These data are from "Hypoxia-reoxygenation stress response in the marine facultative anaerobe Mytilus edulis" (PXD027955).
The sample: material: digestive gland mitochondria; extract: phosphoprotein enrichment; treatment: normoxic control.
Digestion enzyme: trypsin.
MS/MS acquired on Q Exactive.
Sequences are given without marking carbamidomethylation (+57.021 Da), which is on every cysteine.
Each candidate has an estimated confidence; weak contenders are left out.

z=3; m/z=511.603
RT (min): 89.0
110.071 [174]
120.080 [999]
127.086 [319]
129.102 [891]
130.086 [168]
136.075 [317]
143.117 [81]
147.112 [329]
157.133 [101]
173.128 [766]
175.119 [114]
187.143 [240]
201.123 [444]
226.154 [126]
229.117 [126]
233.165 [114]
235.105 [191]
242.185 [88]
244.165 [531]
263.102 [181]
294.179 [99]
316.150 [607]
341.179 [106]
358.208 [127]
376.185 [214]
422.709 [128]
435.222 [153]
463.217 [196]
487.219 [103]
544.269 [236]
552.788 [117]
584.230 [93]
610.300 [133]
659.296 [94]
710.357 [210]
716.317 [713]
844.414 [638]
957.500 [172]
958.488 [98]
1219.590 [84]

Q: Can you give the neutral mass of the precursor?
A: The neutral mass is 1531.787 Da, from (m/z − 1.00728) × 3.

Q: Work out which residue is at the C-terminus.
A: Lysine, i.e. K.

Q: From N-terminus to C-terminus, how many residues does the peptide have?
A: It has 14 residues.

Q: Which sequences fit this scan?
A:
1. ISLDFIKGDADNPK [secure]

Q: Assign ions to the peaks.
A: y1 147.112 | y2 244.165 | y3 358.208 | y5 544.269 | y6 659.296 | y7 716.317 | y8 844.414 | y8 2+ 422.709 | y9 957.500 | y10 2+ 552.788 | y11 1219.590 | y11 2+ 610.300 | y13 2+ 710.357 | b2 201.123 | y1-H2O 129.102 | y1-NH3 130.086 | y2-H2O 226.154 | y3-NH3 341.179 | a2 173.128 | int. LD 229.117 | int. DF-CO 235.105 | int. IK 242.185 | int. DF 263.102 | int. SLD 316.150 | int. LDF 376.185 | int. SLDF 463.217 | imm F 120.080

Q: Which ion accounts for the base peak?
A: Assignment for m/z 120.080: imm F, i.e. the immonium ion of phenylalanine.